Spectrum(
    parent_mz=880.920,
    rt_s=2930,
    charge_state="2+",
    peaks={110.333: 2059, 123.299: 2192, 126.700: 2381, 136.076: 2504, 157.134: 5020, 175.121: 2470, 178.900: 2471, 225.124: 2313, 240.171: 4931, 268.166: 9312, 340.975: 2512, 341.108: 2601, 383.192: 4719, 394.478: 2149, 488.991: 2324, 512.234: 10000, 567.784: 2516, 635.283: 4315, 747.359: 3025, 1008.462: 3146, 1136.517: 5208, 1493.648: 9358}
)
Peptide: [Delta:H(2)C(2)]-LQDEIQNMKEEMAR [85%]
PTMs: an acetaldehyde adduct on the N-terminus
Theoretical neutral mass: 1759.8233 Da
Intensity explained: 61%
Cleavages seen: 7 of 13
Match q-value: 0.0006
Source protein: Vimentin (VIM, P08670)
Residues: 365-378
Protein's organism: Homo sapiens
Order not shown by the fragments: L1-Q2, N7-K9, E10-A13
Ion assignments:
- y1+, 175.12
- y5+, 635.28
- y8+, 1008.46
- y9+, 1136.52
- y12+, 1493.65
- b2+, 268.17
- b3+, 383.19
- b4+, 512.23
- a2+, 240.17

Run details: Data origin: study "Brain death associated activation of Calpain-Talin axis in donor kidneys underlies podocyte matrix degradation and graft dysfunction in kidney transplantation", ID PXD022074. Derived from Homo sapiens. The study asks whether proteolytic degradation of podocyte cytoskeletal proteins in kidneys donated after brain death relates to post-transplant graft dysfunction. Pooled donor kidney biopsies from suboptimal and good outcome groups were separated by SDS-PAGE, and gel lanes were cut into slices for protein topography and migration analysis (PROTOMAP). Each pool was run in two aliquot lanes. Sample conditions: run type: fraction series; material: kidney cortex biopsy, pooled; fraction: gel slice 13. The enzyme used for digestion was trypsin. Instrument: Q Exactive HF.